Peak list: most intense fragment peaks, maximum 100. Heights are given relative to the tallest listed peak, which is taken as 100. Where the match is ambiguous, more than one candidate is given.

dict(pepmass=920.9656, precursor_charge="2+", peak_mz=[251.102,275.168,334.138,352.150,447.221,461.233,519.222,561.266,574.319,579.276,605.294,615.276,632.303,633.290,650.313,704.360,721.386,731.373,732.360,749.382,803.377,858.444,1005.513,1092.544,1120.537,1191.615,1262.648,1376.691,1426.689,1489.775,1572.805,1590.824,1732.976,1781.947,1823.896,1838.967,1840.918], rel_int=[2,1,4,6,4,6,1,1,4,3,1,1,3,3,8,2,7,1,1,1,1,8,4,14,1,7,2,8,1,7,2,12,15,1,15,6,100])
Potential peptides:
#1 SYTLNAVSFHFLGEQK (99%)
Molecular formula: C85H125N21O25
Theoretical neutral mass: 1839.9155 Da
Share of listed intensity explained: 84%
Backbone bonds with an ion: 12 of 15
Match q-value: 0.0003
Protein match: DNA polymerase delta catalytic subunit (Pold1, P52431)
Neutral mass: 1839.917 Da
Stretches of unproven order: S1-Y2, G13-E14, Q15-K16
Fragment ions: 1840.918 precursor; 1092.544 y9; 1590.824 y14; 858.444 y7; 1376.691 y12; 650.313 b6; 1489.775 y13; 721.386 y6; 1191.615 y10; 352.150 b3; 461.233 y4; 1005.513 y8; 574.319 y5; 447.221 b4-H2O; 334.138 b3-H2O; 632.303 b6-H2O; 633.290 b6-NH3; 579.276 b5; 1262.648 y11; 251.102 b2; 704.360 y6-NH3; 1572.805 y14-H2O; 561.266 b5-H2O; 749.382 b7; 732.360 b7-NH3; 275.168 y2; 731.373 b7-H2O; 1120.537 b10

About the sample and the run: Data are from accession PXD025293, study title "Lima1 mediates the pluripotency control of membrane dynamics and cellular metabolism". The sample comes from Mus musculus. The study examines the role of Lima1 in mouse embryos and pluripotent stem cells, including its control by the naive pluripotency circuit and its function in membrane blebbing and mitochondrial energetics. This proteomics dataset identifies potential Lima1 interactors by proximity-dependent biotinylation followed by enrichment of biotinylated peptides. Sample conditions: treatment: proximity-dependent biotinylation of Lima1 interactors; extract: anti-biotin antibody enrichment of biotinylated peptides. Protease: trypsin. Instrument of acquisition: timsTOF Pro. Fragments with a clear isotope pattern were recalculated as singly charged ions.